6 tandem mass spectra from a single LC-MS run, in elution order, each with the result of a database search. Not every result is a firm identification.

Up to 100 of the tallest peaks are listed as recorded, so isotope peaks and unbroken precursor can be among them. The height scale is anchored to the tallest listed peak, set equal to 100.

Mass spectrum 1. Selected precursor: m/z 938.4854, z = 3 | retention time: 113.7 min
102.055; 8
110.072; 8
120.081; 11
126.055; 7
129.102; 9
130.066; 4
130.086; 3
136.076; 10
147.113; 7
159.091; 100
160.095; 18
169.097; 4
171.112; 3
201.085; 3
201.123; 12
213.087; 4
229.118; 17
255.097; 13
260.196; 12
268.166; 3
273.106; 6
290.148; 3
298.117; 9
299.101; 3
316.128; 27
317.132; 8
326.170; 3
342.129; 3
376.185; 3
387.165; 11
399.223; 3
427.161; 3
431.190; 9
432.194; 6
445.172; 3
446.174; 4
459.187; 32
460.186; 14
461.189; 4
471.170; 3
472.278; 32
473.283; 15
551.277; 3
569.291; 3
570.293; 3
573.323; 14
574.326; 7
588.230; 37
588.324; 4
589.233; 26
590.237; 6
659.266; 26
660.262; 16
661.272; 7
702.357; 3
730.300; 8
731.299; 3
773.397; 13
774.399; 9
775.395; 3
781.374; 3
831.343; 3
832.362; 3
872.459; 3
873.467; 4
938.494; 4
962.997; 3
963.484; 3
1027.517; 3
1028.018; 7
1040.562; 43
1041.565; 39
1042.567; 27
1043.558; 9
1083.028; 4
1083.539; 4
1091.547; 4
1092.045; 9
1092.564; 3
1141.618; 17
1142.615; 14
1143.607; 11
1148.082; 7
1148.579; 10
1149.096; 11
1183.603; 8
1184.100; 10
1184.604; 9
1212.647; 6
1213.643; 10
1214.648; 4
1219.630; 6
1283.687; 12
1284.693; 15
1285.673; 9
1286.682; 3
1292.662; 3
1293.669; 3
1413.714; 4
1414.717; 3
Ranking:
1) VEFAALQEALAHALTEKEGTDQELAK at M+1 | fairly high, 90%
Labelled peaks:
  229.118 b2+
  201.123 a2+
  120.081 imm F
  1148.579 y21++ iso1
  1184.100 y22++ iso1
  1184.604 y22++ iso2
  129.102 y1-H2O+
  1092.045 y20++ iso1
  102.055 imm E
  110.072 imm H
  1183.603 y22++
  1028.018 y19++ iso1
  1148.082 y21++
  147.113 y1+
  1083.028 y20-NH3++
  588.324 y5+
  1091.547 y20++
  376.185 b3+
  1027.517 y19++
  1292.662 y24++
  130.086 y1-NH3+
  551.277 y10-NH3++
  962.997 y18++

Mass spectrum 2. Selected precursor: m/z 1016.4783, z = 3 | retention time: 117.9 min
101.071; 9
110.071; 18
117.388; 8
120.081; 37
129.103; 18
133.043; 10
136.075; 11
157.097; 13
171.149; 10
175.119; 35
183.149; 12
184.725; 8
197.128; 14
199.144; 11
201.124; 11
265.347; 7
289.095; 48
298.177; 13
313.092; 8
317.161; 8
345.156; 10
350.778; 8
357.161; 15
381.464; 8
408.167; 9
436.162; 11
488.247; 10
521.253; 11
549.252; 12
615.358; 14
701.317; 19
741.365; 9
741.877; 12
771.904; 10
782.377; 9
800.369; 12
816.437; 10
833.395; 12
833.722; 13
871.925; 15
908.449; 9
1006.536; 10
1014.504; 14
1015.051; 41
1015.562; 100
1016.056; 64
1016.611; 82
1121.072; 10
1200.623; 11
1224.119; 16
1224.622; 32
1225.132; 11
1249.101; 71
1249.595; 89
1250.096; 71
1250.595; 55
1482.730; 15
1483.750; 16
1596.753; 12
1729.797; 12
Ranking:
1) AGC(+57.02)FLPPDDYLVTDPEQEKNFSFSLR at M+2 | low, 60%
2) none of these | low, 40%
Labelled peaks:
  1249.595 y21++ iso1
  1249.101 y21++
  1250.096 y21++ iso2
  1250.595 y21++ iso3
  289.095 b3+
  120.081 imm F
  175.119 y1+
  549.252 b5+
  1596.753 y13+
  136.075 imm Y
  436.162 b4+
  521.253 a5+
  133.043 imm C(cam)
  741.365 y12++
  101.071 a2+
  408.167 a4+

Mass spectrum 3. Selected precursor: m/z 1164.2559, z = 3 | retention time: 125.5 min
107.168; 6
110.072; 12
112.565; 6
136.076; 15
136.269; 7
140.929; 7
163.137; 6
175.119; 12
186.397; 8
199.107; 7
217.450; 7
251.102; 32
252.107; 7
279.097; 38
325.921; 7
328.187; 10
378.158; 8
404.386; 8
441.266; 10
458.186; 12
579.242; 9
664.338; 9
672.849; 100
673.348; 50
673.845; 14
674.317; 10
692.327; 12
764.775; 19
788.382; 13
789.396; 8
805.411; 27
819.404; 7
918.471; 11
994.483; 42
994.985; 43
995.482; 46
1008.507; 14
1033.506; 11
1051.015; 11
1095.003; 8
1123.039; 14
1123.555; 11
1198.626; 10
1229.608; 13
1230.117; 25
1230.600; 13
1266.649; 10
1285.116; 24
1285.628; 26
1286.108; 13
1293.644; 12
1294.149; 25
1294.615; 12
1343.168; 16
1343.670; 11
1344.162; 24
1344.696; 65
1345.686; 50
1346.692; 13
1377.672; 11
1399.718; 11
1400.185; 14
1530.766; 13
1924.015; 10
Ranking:
1) DYVNSLLVQGGVGSLPGTSDSVPTLDVENIC(+57.02)KR at M+1 | fairly high, 90%
Labelled peaks:
  672.849 y11++
  1344.696 y11+
  673.348 y11++ iso1
  995.482 y18++ iso2
  994.985 y18++ iso1
  994.483 y18++
  279.097 b2+
  251.102 a2+
  805.411 b7+
  1285.628 y25-NH3++ iso1
  1230.117 y24++ iso1
  1294.149 y25++ iso1
  1344.162 y26++ iso2
  1285.116 y25-NH3++
  1343.168 y26++
  136.076 imm Y
  1123.039 y21++
  673.845 y11++ iso2
  1230.600 y10-NH3+
  1530.766 y13+
  1229.608 y24++
  788.382 b7-NH3+
  1293.644 y25++
  175.119 y1+
  458.186 int DVEN
  692.327 b6+
  1051.015 y19++
  1033.506 y8+
  918.471 y7+
  1399.718 y27++
  1343.670 y26++ iso1
  674.317 b6-H2O+
  328.187 int LDV
  579.242 b5+
  664.338 y11-NH3++
  378.158 b3+
  819.404 y6+
  252.107 a2+ iso1
  199.107 int PT

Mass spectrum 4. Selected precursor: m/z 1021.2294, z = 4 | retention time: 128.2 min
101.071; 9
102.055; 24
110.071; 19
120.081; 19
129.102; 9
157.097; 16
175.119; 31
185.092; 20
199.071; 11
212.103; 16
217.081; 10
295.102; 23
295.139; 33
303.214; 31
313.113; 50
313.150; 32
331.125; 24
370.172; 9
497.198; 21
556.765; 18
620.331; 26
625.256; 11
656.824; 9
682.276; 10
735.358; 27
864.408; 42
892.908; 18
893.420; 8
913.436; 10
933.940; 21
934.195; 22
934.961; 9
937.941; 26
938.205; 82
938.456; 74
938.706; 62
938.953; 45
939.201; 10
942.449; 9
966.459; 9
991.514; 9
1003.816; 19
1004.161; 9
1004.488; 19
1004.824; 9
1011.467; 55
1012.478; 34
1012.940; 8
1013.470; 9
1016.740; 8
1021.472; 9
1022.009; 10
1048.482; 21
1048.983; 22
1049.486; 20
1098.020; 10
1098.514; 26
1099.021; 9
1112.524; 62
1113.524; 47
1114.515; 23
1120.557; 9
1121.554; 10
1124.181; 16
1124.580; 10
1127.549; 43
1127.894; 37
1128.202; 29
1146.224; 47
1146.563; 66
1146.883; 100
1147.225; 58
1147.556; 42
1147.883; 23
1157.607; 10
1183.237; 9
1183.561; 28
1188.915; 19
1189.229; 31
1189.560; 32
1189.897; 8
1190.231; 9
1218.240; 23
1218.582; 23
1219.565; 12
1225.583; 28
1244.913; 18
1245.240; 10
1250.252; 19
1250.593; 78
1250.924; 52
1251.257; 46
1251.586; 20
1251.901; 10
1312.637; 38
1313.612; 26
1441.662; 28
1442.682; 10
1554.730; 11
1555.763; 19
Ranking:
1) ESNPSQGPSWLEEN(+0.98)SRDQELAAVLESLTFEDTSEKR at M+2 | low, 45%
2) ESNPSQGPSWLEENSRDQELAAVLESLTFEDTSEKR at M+3 | very low, 30%
3) ESNPSQGPSWLEENSRDQ(+0.98)ELAAVLESLTFEDTSEKR at M+2 | very low, 15%
Deamidation and a 13C precursor both add about 1 Da.
Labelled peaks (top candidate):
  938.205 y33++++
  1250.593 y33+++
  938.456 y33++++ iso1
  938.706 y33++++ iso2
  1112.524 y9+
  1011.467 y8+
  1250.924 y33+++ iso1
  313.113 b3-H2O+
  1113.524 y9+ iso1
  1251.257 y33+++ iso2
  938.953 y33++++ iso3
  1127.549 y29+++
  864.408 y7+
  1312.637 y11+
  1012.478 y8+ iso1
  295.139 int PSQ-H2O
  313.150 int PSQ
  1189.560 y31+++ iso1
  1189.229 y31+++
  303.214 y2+
  175.119 y1+
  1225.583 y10+
  1441.662 y12+
  1183.561 b11+
  735.358 y6+
  620.331 y5+
  331.125 b3+
  102.055 a1+
  1218.582 y32+++ iso1
  1218.240 y32+++
  497.198 b5-H2O+
  1251.586 y33+++ iso3
  185.092 int PS
  120.081 imm F
  556.765 y9++
  157.097 int PS-CO
  212.103 int NP
  625.256 b6-H2O+
  199.071 b2-H2O+
  217.081 b2+
  682.276 b7-H2O+
  1190.231 y31+++ iso3
  966.459 y25+++
  370.172 int PSQG
  101.071 imm Q
  656.824 y11++
  1189.897 y31+++ iso2
  1012.940 b18-H2O++

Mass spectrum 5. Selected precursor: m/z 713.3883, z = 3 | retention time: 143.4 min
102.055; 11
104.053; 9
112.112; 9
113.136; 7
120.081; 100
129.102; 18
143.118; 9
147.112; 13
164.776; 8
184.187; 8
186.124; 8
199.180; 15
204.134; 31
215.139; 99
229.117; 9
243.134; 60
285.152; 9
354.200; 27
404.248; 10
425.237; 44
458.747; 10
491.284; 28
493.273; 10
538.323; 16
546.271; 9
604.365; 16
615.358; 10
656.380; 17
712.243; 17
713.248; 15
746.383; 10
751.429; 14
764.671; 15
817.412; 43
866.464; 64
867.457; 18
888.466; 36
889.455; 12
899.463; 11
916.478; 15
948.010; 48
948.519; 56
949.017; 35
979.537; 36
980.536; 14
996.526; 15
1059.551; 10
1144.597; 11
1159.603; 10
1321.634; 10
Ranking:
1) LEPPDHVSLAVLDFISSLGK at M+1 | high, 99%
Labelled peaks:
  120.081 imm F
  215.139 a2+
  866.464 y8+
  243.134 b2+
  948.519 y18++ iso1
  948.010 y18++
  979.537 y9+
  949.017 y18++ iso2
  204.134 y2+
  491.284 y5+
  129.102 y1-H2O+
  604.365 y6+
  980.536 y9+ iso1
  751.429 y7+
  147.112 y1+
  102.055 imm E
  1059.551 b10+
  404.248 y4+
  229.117 int LD
  186.124 y2-H2O+

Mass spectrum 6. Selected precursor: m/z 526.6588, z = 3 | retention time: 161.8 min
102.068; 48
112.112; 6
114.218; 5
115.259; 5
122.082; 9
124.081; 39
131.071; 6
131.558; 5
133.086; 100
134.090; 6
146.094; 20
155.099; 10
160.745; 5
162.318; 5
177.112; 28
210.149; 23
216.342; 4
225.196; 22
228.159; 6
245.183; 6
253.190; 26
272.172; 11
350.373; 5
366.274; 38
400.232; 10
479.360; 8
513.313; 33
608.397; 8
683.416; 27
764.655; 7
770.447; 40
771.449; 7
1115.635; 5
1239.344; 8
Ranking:
1) (+26.02)-LLLLESISGLLQPR | fairly high, 85%
2) none of these | very low, 15%
Labelled peaks:
  770.447 y7+
  366.274 b3+
  513.313 y4+
  683.416 y6+
  253.190 b2+
  225.196 a2+
  272.172 y2+
  400.232 y3+
  479.360 b4+
  608.397 b5+
  771.449 y7+ iso1
  112.112 a1+

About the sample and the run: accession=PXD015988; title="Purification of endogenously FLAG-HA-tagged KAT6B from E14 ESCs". The sample was taken from Mus musculus. Conditions of this sample: strain: E14 embryonic stem cells; material: nuclear extract; genotype: endogenous N-terminal FLAG-HA-tagged Kat6b; treatment: FLAG affinity purification, bait KAT6B; extract: anti-FLAG pull-down eluate, in-gel trypsin digest. The peptides come from proteins digested with trypsin. Tandem mass spectra were obtained on Orbitrap Fusion Lumos by means of HCD fragmentation.